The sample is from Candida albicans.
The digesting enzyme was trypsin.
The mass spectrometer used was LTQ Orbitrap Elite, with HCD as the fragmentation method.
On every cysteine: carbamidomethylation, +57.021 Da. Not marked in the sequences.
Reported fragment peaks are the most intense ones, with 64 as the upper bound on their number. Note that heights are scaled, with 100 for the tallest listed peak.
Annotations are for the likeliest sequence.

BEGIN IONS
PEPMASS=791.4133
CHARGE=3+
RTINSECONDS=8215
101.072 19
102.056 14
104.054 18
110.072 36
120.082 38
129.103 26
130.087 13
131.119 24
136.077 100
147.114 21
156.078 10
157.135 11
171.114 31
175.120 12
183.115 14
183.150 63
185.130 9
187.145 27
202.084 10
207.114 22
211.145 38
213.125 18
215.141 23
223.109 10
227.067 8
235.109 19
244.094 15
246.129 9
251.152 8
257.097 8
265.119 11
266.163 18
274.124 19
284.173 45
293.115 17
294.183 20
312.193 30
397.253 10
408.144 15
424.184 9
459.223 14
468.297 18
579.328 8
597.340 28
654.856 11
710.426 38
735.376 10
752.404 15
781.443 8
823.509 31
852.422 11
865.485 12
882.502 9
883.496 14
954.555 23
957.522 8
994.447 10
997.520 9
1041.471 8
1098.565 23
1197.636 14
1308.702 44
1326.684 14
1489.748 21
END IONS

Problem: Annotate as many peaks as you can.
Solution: 147.114 [y_1], 284.173 [y_2], 468.297 [y_4], 597.340 [y_5], 710.426 [y_6], 823.509 [y_7], 954.555 [y_8], 1197.636 [y_10], 1326.684 [y_11], 1489.748 [y_12], 957.522 [y_16^2+], 171.114 [b_2], 459.223 [b_5], 883.496 [b_9], 129.103 [y_1-18], 130.087 [y_1-17], 266.163 [y_2-18], 579.328 [y_5-18], 752.404 [b_8-18], 865.485 [b_9-18], 157.135 [int AL-28], 183.150 [int PI-28], 185.130 [int AL], 187.145 [int IT-28], 202.084 [int SN], 211.145 [int PI], 215.141 [int IT], 244.094 [int DQ], 251.152 [int LH], 265.119 [int YE-28], 293.115 [int YE], 294.183 [int PIT-18], 312.193 [int PIT], 408.144 [int YED], 101.072 [imm Q], 102.056 [imm E], 104.054 [imm M], 110.072 [imm H], 136.077 [imm Y]

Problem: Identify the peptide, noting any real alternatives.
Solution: IGSSNPITIYEDQMLIEALHK
Certainty: near certain, 99%